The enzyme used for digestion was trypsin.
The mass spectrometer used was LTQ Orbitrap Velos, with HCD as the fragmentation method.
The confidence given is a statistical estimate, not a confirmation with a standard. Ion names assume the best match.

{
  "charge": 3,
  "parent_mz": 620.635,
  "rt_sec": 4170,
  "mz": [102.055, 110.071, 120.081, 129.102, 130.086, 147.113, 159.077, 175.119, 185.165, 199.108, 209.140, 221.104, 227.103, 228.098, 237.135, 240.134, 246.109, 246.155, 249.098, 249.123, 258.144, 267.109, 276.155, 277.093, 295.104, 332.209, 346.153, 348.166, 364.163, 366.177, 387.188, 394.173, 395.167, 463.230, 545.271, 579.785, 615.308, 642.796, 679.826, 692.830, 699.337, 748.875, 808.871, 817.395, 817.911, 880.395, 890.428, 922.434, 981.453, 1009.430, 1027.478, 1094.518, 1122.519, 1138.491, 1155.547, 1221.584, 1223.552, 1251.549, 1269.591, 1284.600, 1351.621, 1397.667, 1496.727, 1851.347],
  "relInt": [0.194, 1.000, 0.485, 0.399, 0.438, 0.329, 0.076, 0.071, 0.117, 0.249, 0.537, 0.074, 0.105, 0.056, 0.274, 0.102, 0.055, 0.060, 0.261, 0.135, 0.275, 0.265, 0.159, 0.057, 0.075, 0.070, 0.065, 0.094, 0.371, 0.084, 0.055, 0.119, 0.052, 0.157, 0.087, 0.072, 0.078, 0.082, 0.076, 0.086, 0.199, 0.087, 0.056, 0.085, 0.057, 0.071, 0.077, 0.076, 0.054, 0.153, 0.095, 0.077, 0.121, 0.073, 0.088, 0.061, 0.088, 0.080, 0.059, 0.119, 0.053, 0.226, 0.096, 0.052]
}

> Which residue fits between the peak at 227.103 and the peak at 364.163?
It works out to 137.060, which fits histidine (H) (residue mass 137.059).

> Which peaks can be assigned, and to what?
  102.055 E immonium
  110.071 H immonium
  129.102 y1-H2O
  130.086 y1-NH3
  147.113 y1
  199.108 a2
  209.140 internal-HV-CO
  227.103 b2
  237.135 internal-HV
  249.098 internal-EH-H2O
  258.144 y2-H2O
  267.109 internal-EH
  276.155 y2
  346.153 b3-H2O
  348.166 internal-EHV-H2O
  364.163 b3
  366.177 internal-EHV
  387.188 y3-H2O
  395.167 internal-EQH
  463.230 b4
  545.271 y13+++
  642.796 y10++
  692.830 b11++
  699.337 y11++
  748.875 y12++
  817.395 y13++
  890.428 y7
  1027.478 y8
  1155.547 y9
  1284.600 y10
  1397.667 y11
  1496.727 y12

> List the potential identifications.
PEHVIEQHREEAEEK [99%]